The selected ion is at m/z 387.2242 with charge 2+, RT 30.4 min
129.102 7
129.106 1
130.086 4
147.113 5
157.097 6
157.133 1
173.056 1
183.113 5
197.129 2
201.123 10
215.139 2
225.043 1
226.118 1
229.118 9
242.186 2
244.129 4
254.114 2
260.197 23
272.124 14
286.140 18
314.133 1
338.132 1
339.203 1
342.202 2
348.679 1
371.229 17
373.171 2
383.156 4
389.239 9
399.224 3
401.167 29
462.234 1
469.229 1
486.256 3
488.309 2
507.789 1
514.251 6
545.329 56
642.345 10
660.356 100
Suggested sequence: IDGVEIK (confidence 99%)
Modified residues: none; Molecular formula: C34H60N8O12; Theoretical neutral mass: 772.4331 Da; Cleavages seen: 6 of 6; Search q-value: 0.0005; Protein: Uncharacterized protein SAV1226 (SAV1226, Q99UP2); Residues: 458-464; Neutral mass: 772.434 Da; Stretches of unproven order: none
Annotated peaks: 129.102 -> y1-H2O, 130.086 -> y1-NH3, 147.113 -> y1, 157.097 -> int GV, 173.056 -> int DG, 201.123 -> a2, 229.118 -> b2, 242.186 -> y2-H2O, 260.197 -> y2, 272.124 -> int DGV, 286.140 -> b3, 342.202 -> int VEI, 371.229 -> y3-H2O, 389.239 -> y3, 399.224 -> int GVEI, 401.167 -> int DGVE, 486.256 -> a5, 488.309 -> y4, 514.251 -> b5, 545.329 -> y5, 642.345 -> y6-H2O, 660.356 -> y6

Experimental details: The biological material was derived from Staphylococcus aureus. Recorded for this sample: extract: insoluble protein fraction, trypsin digest. The protease here was trypsin. Note that the instrument was Q Exactive.